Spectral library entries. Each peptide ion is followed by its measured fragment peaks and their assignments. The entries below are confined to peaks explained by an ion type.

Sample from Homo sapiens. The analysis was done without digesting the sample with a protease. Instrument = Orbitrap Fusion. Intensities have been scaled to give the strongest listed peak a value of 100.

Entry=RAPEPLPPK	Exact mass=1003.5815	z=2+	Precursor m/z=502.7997
Peak m/z	Relative	ion
102.055	3	immonium E
129.102	13	y_1-18
130.086	13	y_1-17
147.113	6	y_1
226.156	5	y_2-18
228.146	2	b_2
244.166	23	y_2
276.151	5	b_5^2
323.208	3	y_3-18
341.219	46	y_3
426.247	3	a_4
437.212	2	b_4-17
454.242	35	b_4
551.295	8	b_5
636.384	91	a_6
646.367	4	b_6-18
664.379	100	b_6
1004.589	17	parent
Match confidence: 0.99

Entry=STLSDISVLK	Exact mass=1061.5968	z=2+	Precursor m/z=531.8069
Peak m/z	Relative	ion
129.102	23	y_1-18
130.087	7	y_1-17
147.113	15	y_1
161.092	26	a_2
171.077	18	b_2-18
189.087	52	b_2
260.197	20	y_2
284.161	12	b_3-18
298.140	10	int(LSD-18)
316.150	18	int(LSD)
359.266	10	y_3
403.182	11	int(SDIS)
446.298	20	y_4
559.382	25	y_5
674.408	32	y_6
743.426	6	y_7-18
761.441	100	y_7
874.527	54	y_8
Match confidence: 0.99

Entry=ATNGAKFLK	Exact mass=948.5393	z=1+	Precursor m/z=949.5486
Peak m/z	Relative	ion
147.112	7	y_1
172.071	11	int(NG)
200.140	8	int(AK)
216.098	4	int(TN)
243.109	18	int(NGA)
257.161	6	int(GAK)
260.196	7	y_2
273.119	5	int(TNG)
316.162	3	a_4
326.146	10	b_4-18
327.130	18	b_4-17
344.156	45	b_4
347.209	5	int(AKF)
387.199	22	a_5
389.255	12	y_3-18
397.183	30	b_5-18
398.167	29	b_5-17
407.264	20	y_3
415.194	27	b_5
517.354	3	y_4-18
525.279	5	b_6-18
535.360	30	y_4
543.289	15	b_6
606.399	6	y_5
662.362	29	a_7
663.420	14	y_6
672.348	68	b_7-18
673.331	10	b_7-17
690.358	100	b_7
775.444	16	a_8
777.462	8	y_7
785.434	8	b_8-18
803.442	35	b_8
931.536	15	parent-18
Match confidence: 0.99